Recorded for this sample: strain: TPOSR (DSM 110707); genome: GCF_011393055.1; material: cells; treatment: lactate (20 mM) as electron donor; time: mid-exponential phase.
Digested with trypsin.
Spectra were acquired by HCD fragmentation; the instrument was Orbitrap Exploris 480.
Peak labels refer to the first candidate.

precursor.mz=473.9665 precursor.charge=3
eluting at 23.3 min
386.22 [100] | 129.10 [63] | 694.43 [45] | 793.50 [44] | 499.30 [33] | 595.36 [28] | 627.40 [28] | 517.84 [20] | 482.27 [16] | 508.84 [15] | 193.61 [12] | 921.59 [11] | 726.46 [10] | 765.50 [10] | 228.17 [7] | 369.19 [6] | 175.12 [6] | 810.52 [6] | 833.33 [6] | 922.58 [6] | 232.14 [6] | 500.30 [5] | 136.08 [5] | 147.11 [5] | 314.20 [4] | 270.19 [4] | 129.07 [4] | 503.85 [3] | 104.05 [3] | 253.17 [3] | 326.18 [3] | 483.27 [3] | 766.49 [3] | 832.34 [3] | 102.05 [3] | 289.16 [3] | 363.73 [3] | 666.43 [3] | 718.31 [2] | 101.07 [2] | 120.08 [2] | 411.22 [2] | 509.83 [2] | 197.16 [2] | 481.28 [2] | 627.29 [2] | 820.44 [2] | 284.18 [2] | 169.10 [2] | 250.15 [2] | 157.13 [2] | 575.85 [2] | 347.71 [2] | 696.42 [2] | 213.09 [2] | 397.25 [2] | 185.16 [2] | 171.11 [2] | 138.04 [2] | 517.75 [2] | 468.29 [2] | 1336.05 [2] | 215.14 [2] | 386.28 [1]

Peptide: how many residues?
13 residues in total.

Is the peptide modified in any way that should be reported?
No modifications to list.

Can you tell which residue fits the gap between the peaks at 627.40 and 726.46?
The distance between the peaks is 99.06, which fits the residue mass of valine (V), 99.07.

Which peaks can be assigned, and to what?
175.12 -> y1; 232.14 -> y2; 289.16 -> y3; 386.22 -> y4; 193.61 -> y4++; 499.30 -> y5; 250.15 -> y5++; 627.40 -> y6; 314.20 -> y6++; 726.46 -> y7; 363.73 -> y7++; 575.85 -> y11++; 270.19 -> b2; 482.27 -> b4; 595.36 -> b5; 694.43 -> b6; 347.71 -> b6++; 793.50 -> b7; 397.25 -> b7++; 921.59 -> b8; 517.84 -> b9++; 369.19 -> y4-NH3; 253.17 -> b2-NH3; 508.84 -> b9-H2O++; 666.43 -> a6; 765.50 -> a7; 468.29 -> parent-NH3+++; 213.09 -> int PD; 228.17 -> int VK

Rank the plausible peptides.
LRPDLVVKLPGGR, secure

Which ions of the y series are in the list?
y1, y2, y3, y4, y5, y6, y7 and y11.

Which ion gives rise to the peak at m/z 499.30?
m/z 499.30 is identified as y5, representing the last 5 residues (LPGGR), charge 1+.

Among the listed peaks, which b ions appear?
b2, b4, b5, b6, b7, b8 and b9.